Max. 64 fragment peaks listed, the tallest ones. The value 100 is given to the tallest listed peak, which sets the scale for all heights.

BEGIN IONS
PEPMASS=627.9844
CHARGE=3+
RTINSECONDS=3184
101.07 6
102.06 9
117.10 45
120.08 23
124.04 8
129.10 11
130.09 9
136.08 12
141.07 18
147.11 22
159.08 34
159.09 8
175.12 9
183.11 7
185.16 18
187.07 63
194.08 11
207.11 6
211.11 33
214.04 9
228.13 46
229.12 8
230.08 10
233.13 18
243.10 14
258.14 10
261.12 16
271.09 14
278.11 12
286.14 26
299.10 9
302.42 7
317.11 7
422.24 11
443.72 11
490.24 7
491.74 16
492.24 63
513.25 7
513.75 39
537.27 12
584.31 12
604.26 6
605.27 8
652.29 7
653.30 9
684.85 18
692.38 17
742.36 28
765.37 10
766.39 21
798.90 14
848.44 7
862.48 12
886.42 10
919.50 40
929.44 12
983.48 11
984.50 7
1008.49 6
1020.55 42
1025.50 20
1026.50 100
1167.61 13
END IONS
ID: GEVLDNSFTGGIC(+57.02)K(+57.02)TVK
P(correct): 0.70
Close rivals: other (confidence 0.30)
Measured neutral mass: 1880.931 Da
Peak annotations:
102.06,imm. E
120.08,imm. F
129.10,y1-18
130.09,y1-17
147.11,y1
159.08,a2
187.07,b2
228.13,internal GGI
258.14,a3
286.14,b3
299.10,internal DNS-18
317.11,internal DNS
584.31,y10^2
684.85,y12^2
692.38,y5
742.36,y13^2
798.90,y14^2
848.44,y15^2
862.48,y7
919.50,y8
1020.55,y9

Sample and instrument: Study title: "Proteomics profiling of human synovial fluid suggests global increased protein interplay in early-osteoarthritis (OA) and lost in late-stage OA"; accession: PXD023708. The sample is from Homo sapiens. The protein sample was treated with trypsin for digestion. Acquisition details: instrument Q Exactive HF-X, fragmentation HCD.